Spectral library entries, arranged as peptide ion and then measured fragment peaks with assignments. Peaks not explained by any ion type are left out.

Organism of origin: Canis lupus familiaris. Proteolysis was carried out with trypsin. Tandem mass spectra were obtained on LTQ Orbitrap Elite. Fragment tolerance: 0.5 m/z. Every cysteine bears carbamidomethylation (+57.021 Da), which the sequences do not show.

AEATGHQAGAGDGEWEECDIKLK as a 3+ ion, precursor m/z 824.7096
501.44 [309] "y(4)+"
700.68 [382] "y(19)+++"
703.91 [571] "y(11)++"
758.14 [999] "y(21)+++"
766.34 [426] "b(8)+"
784.35 [287] "b(16)++"
849.16 [277] "b(17)++"
889.60 [700] "y(16)++"
905.51 [845] "y(7)+"
986.76 [588] "b(19)++"
1034.53 [890] "y(8)+"
1035.53 [303] "y(8)+ M+1"
1043.26 [359] "b(20)++"
1066.49 [706] "b(12)+"
1100.99 [561] "y(20)++"
1136.82 [727] "y(21)++"
Estimated confidence: 99%

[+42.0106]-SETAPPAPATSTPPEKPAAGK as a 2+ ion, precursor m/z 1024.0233
342.09 [62] "b(3)-H2O+"
413.07 [32] "b(4)-H2O+"
443.21 [58] "y(5)+"
571.27 [33] "y(6)+"
799.86 [82] "y(17)-H2O++"
809.04 [999] "y(17)++"
844.42 [52] "y(18)++"
877.52 [19] "y(9)-NH3+"
894.47 [179] "y(9)+"
895.48 [54] "y(9)+ M+1"
959.70 [20] "y(20)++"
977.49 [18] "y(10)-H2O+"
995.56 [45] "y(10)+"
1082.51 [26] "y(11)+"
1183.64 [29] "y(12)+"
1351.77 [182] "y(14)+"
1352.80 [89] "y(14)+ M+1"
1422.70 [17] "y(15)+"
1519.78 [56] "y(16)+"
1520.78 [39] "y(16)+ M+1"
1598.85 [22] "y(17)-H2O+"
1616.87 [167] "y(17)+"
1617.81 [121] "y(17)+ M+1"
Estimated confidence: 99%

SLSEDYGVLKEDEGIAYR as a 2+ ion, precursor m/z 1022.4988
579.34 [339] "y(5)+"
690.44 [88] "y(6)-H2O+"
708.37 [703] "y(6)+"
709.36 [105] "y(6)+ M+1"
734.41 [75] "b(7)-H2O+"
757.10 [999] "y(13)++"
806.31 [88] "y(7)-NH3+"
814.43 [184] "y(14)++"
823.43 [171] "y(7)+"
824.39 [74] "y(7)+ M+1"
833.29 [111] "b(8)-H2O+"
851.32 [141] "b(8)+"
879.00 [77] "y(15)++"
922.47 [289] "y(16)++"
934.48 [83] "y(8)-H2O+"
946.43 [79] "b(9)-H2O+"
952.57 [516] "y(8)+"
953.56 [225] "y(8)+ M+1"
1080.62 [759] "y(9)+"
1081.67 [218] "y(9)+ M+1"
1193.62 [785] "y(10)+"
1194.64 [329] "y(10)+ M+1"
1292.76 [160] "y(11)+"
1336.71 [514] "b(12)+"
1337.70 [199] "b(12)+ M+1"
1349.74 [433] "y(12)+"
1350.69 [254] "y(12)+ M+1"
1465.68 [94] "b(13)+"
1512.81 [203] "y(13)+"
1627.87 [78] "y(14)+"
1844.05 [90] "y(16)+"
1869.85 [73] "b(17)+"
Estimated confidence: 99%

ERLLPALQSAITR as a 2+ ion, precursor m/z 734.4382
269.10 [96] "b(2)-NH3+"
286.15 [91] "b(2)+"
478.76 [84] "y(9)++"
592.29 [91] "b(5)-NH3+"
670.03 [999] "y(12)++"
725.51 [847] "parent-H2O++"
793.54 [87] "b(7)+"
859.69 [73] "y(8)+"
956.54 [695] "y(9)+"
1069.64 [218] "y(10)+"
1079.71 [74] "b(10)+"
1182.76 [262] "y(11)+"
1183.88 [91] "y(11)+ M+1"
1192.78 [101] "b(11)+"
Estimated confidence: 99%